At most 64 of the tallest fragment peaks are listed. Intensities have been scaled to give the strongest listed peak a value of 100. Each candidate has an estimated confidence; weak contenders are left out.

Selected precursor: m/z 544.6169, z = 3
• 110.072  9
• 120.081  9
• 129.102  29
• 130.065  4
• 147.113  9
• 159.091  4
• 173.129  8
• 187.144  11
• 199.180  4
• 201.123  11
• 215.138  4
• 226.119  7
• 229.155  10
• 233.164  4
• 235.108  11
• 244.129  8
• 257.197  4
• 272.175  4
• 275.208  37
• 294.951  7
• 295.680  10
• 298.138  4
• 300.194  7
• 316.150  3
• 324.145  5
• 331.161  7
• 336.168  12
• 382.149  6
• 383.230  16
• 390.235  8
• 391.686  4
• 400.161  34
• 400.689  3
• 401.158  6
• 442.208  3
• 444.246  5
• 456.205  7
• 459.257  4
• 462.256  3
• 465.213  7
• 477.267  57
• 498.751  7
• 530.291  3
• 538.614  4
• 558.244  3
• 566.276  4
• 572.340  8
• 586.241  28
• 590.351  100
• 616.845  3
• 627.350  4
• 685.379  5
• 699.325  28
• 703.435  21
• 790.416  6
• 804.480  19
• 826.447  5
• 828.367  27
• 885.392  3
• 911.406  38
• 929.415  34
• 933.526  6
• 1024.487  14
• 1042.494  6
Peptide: DFHWIETILSDKK - 99%
Mods: none
Formula: C76H114N18O22
Theoretical neutral mass: 1630.8355 Da
Error: -4.1 ppm
Backbone bonds with an ion: 11 of 12
From protein: CMP-N-acetylneuraminate-beta-galactosamide-alpha-2,3-sialyltransferase 4 (ST3GAL4, Q11206)
Residues: 196-208
Precursor neutral mass: 1630.829 Da
Stretches of unproven order: D1-F2
Fragment annotation:
y1	147.11
y2	275.21
y3	390.24
y4	477.27
y5	590.35
y5 2+	295.68
y6	703.44
y7	804.48
y8	933.53
y10 2+	616.85
y11 2+	685.38
b3	400.16
b4	586.24
b5	699.33
b6	828.37
b7	929.42
b7 2+	465.21
b8	1042.49
y1-H2O	129.10
y2-H2O	257.20
y4-H2O	459.26
y5-H2O	572.34
b3-H2O	382.15
b7-H2O	911.41
b7-H2O 2+	456.21
b8-H2O	1024.49
a2	235.11
a4	558.24
precursor-H2O 3+	538.61
int. LS-CO	173.13
int. TI-CO	187.14
int. LS	201.12
int. TI	215.14
int. DK	244.13
int. LSD-H2O	298.14
int. LSD	316.15
int. HW	324.15
int. SDK	331.16
int. LSDK	444.25
int. HWIE	566.28
H immonium	110.07
F immonium	120.08
W immonium	159.09

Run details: Sample origin: Homo sapiens. These are HCD spectra.